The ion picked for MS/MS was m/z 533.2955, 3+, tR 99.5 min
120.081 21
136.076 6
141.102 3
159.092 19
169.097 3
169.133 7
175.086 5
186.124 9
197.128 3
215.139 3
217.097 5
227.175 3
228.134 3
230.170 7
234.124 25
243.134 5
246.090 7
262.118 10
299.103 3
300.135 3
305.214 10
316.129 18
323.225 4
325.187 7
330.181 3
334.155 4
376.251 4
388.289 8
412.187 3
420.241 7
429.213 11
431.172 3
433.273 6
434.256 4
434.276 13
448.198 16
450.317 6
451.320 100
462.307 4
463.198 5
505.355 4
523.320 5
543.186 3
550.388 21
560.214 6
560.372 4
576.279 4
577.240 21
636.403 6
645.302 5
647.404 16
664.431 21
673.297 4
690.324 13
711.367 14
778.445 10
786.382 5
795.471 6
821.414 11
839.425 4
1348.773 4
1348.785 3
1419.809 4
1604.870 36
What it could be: {"NFWELLMNVK[+304.2071]": "99%"}
Molecular formula: C69[13C]7H117N15[15N]2O18S | Monoisotopic mass: 1596.8659 Da | Mass error: -0.8 ppm | Bonds covered: 8 of 9 | Source protein: Integral membrane protein 2C (Itm2c, Q5PQL7) | Protein positions: 180-189 | Organism: Rattus norvegicus | Measured neutral mass: 1596.865 Da | Stretches of unproven order: N1-F2
Peaks accounted for: y1 at 451.320 | a2 at 234.124 | b4 at 577.240 | y3 at 664.431 | y2 at 550.388 | Imm-F at 120.081 | Imm-W at 159.092 | int(WE) at 316.129 | y3-NH3 at 647.404 | b3 at 448.198 | b5 at 690.324 | int(WEL) at 429.213 | whole tag at 305.214 | y4-NH3 at 778.445 | b2 at 262.118 | int(MN) at 246.090 | y4 at 795.471 | b4-NH3 at 560.214 | int(FWE) at 463.198 | int(EL) at 243.134 | b6-NH3 at 786.382 | b5-NH3 at 673.297 | int(FW) at 334.155 | int(FWEL) at 576.279 | b3-NH3 at 431.172 | int(LL) at 227.175 | int(EL-CO) at 215.139

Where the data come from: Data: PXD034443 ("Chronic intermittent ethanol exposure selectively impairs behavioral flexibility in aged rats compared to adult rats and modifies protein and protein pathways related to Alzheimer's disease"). The sample comes from Rattus norvegicus. The sample: material: hippocampus; time: young adult (8 weeks old at start); tmt mix: ethanol gavage and water gavage rats; fraction: 17. Digested with trypsin. MS/MS acquired on Q Exactive HF.